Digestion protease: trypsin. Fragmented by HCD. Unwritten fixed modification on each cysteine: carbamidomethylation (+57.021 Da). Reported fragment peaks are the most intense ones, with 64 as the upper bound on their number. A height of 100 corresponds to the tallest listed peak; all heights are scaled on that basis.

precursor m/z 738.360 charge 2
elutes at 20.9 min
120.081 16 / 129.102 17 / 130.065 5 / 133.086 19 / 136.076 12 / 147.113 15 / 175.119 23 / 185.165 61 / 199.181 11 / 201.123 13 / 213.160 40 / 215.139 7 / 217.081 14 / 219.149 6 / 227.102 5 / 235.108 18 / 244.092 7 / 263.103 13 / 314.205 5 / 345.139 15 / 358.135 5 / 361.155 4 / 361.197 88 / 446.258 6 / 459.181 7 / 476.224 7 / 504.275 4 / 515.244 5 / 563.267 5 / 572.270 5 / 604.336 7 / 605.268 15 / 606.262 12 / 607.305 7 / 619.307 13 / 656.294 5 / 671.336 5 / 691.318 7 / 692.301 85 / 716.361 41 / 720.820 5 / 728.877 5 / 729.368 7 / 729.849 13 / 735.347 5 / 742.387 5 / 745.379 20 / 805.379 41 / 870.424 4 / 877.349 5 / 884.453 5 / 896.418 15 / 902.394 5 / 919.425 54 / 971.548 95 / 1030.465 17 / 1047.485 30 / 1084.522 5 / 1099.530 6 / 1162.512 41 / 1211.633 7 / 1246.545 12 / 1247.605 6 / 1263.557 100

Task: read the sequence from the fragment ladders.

The precursor has m/z 738.360 and charge 2+, which gives a neutral mass of 1474.705 Da.

Start at 19.018 (water plus a proton) and follow the y series from the C-terminus:
y1 175.119: +156.101 = R
y2 361.197: +186.078 = W
y3 476.224: +115.027 = maybe D
y4 605.268: +129.044 = E
y5 692.301: +87.033 = S
y6 805.379: +113.078 = L/I
y7 919.425: +114.046 = N
y8 1047.485: +128.060 = Q
y9 1162.512: +115.027 = D
y10 1263.557: +101.045 = T
MH+ minus the last y ion: 212.16 = a gap (could be L/I + V, in either order)

b series (read from the N-terminus; start 1.007, a proton):
b2 213.160: +212.153 = a gap (could be L/I + V, in either order)
b3 314.205: +101.045 = T
b? 671.336: +357.131 = a gap of unknown composition

From these steps alone: <212.153>TDQNLSE<115.027>WR. Leu and Ile weigh the same, so both are written L.

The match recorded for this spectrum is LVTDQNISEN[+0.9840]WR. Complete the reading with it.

- LV: calculated 212.152, observed 212.153
- N[+0.9840]: calculated 115.027, observed 115.027
Whole peptide: calculated 1474.705 Da, measured 1474.705.

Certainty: 99%
Peak labels:
m/z 175.119: y1
m/z 185.165: a2
m/z 201.123: internal-VT
m/z 213.160: b2
m/z 217.081: internal-TD
m/z 244.092: internal-DQ
m/z 314.205: b3
m/z 345.139: internal-TDQ
m/z 358.135: internal-DQN
m/z 361.197: y2
m/z 459.181: internal-TDQN
m/z 476.224: y3
m/z 515.244: y8-H2O++
m/z 605.268: y4
m/z 671.336: b6
m/z 692.301: y5
m/z 729.849: precursor-NH3++
m/z 805.379: y6
m/z 902.394: y7-NH3
m/z 919.425: y7
m/z 1030.465: y8-NH3
m/z 1047.485: y8
m/z 1162.512: y9
m/z 1263.557: y10